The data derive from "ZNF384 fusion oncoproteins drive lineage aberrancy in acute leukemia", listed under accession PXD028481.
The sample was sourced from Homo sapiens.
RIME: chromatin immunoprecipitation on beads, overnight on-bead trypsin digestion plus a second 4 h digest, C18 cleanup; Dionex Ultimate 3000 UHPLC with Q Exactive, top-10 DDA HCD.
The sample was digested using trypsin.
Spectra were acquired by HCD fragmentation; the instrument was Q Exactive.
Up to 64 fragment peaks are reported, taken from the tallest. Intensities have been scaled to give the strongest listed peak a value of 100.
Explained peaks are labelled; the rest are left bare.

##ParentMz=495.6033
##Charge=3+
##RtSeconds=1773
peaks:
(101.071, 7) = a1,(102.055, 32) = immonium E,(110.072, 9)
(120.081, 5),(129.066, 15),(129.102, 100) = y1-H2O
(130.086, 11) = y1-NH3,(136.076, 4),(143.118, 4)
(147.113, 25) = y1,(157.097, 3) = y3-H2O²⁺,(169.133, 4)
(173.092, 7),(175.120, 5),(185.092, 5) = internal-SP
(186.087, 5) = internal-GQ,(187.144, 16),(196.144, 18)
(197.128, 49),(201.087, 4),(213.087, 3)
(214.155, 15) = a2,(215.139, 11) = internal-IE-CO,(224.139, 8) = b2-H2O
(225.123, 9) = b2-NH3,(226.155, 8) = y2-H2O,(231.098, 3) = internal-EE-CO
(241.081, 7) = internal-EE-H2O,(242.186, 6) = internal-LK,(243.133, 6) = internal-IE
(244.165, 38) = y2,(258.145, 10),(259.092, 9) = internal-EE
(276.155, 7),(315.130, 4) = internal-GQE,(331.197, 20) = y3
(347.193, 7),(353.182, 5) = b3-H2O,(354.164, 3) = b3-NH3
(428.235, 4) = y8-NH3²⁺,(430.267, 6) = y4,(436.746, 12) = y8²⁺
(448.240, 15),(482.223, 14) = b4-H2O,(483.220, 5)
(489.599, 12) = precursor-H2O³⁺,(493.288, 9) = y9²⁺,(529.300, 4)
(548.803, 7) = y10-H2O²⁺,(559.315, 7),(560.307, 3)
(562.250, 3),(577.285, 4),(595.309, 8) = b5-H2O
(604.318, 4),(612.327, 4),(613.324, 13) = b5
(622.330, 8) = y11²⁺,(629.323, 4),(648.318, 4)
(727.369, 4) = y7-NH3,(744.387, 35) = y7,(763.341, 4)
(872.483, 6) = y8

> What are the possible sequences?
QIEELKGQEVSPK (prob. 99%)

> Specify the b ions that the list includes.
b5.

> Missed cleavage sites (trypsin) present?
Yes; the enzyme missed 1, after K6.

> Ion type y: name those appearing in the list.
y1, y2, y3, y4, y7, y8, y9 and y11.